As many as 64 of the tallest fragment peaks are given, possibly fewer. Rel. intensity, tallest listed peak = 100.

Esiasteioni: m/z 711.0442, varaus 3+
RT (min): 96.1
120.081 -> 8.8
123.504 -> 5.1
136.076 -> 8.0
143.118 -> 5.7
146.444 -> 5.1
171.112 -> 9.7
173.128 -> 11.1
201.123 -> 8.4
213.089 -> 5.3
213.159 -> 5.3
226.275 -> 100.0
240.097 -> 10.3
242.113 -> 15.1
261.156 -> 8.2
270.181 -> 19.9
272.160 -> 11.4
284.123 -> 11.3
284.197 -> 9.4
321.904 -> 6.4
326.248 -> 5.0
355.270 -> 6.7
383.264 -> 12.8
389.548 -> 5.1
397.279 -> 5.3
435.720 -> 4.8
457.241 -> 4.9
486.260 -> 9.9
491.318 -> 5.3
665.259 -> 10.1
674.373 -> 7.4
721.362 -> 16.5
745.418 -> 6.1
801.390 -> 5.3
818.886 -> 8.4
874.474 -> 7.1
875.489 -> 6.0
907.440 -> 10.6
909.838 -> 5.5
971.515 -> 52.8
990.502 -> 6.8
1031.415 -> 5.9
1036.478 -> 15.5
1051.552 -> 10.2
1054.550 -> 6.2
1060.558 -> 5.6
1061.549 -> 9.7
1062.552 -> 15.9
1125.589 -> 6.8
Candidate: VAVLIPADYAM[+15.9949]PEAGSELLR, 90%
Mods: oxidation on M11
Chemical formula: C95H155N23O30S
Matched intensity: 33%
Cleavages seen: 5 of 19
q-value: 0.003
Protein: Eukaryotic translation initiation factor 3 subunit C (CHLRE_04g217550v5, A0A2K3DTD5)
Position in protein: 480-499
Organism: Chlamydomonas reinhardtii
Residues the ladder does not order: V1-A2, I5-M11, P12-E13, A14-R20
Peaks accounted for: 745.42 is y7, 971.52 is y9, 486.26 is y9 2+, 171.11 is b2, 270.18 is b3, 383.26 is b4, 1054.55 is y10-CH4SO, 1125.59 is y11-CH4SO, 143.12 is a2, 355.27 is a4, 284.12 is internal PAD, 284.20 is internal AVL, 397.28 is internal AVLI, 665.26 is internal PADYAM[+15.9949], 136.08 is immonium Y

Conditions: Organisms in this study: Synechocystis sp. PCC 6803 and Chlamydomonas reinhardtii. The sample: extract: co-immunoprecipitation eluate, in-gel trypsin digest. Digestion enzyme: trypsin. Note that fragmentation was by HCD.